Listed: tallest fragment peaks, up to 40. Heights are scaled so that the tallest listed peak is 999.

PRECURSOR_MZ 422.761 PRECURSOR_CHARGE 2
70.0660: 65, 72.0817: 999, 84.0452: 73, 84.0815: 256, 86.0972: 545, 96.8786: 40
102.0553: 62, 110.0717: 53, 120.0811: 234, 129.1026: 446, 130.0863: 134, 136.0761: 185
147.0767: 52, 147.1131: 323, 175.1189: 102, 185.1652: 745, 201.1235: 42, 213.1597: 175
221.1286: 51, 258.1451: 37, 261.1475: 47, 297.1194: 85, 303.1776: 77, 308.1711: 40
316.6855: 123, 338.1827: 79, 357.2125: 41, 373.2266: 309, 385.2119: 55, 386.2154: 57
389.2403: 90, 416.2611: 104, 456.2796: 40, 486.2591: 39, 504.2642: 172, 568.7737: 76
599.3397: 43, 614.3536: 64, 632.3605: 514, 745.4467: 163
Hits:
* VLKDLEK | 0.98
Theoretical neutral mass: 843.5066 Da; Matched intensity: 79%; Cleavages seen: 5 of 6; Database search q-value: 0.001
Interpreted peaks:
70.0660: 65 = n/a, 72.0817: 999 = V immonium, 84.0452: 73 = E-H2O immonium, 84.0815: 256 = K-NH3 immonium, 86.0972: 545 = L/I immonium, 96.8786: 40 = n/a
102.0553: 62 = E immonium, 110.0717: 53 = n/a, 120.0811: 234 = n/a, 129.1026: 446 = y1-H2O, 130.0863: 134 = y1-NH3, 136.0761: 185 = n/a
147.0767: 52 = n/a, 147.1131: 323 = y1, 175.1189: 102 = n/a, 185.1652: 745 = a2, 201.1235: 42 = n/a, 213.1597: 175 = b2
221.1286: 51 = n/a, 258.1451: 37 = y2-H2O, 261.1475: 47 = n/a, 297.1194: 85 = n/a, 303.1776: 77 = n/a, 308.1711: 40 = y5-NH3++
316.6855: 123 = y5++, 338.1827: 79 = n/a, 357.2125: 41 = int. LKD, 373.2266: 309 = y6++, 385.2119: 55 = n/a, 386.2154: 57 = n/a
389.2403: 90 = y3, 416.2611: 104 = n/a, 456.2796: 40 = b4, 486.2591: 39 = y4-H2O, 504.2642: 172 = y4, 568.7737: 76 = n/a
599.3397: 43 = n/a, 614.3536: 64 = y5-H2O, 632.3605: 514 = y5, 745.4467: 163 = y6

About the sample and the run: Sample organism: Saccharomyces cerevisiae. Recorded for this sample: treatment: anti-FLAG pull-down (bait Xrn1-FLAG); extract: SDS-PAGE in-gel tryptic digest. Digestion protease: trypsin. The instrument was Q Exactive, and the fragmentation method was HCD.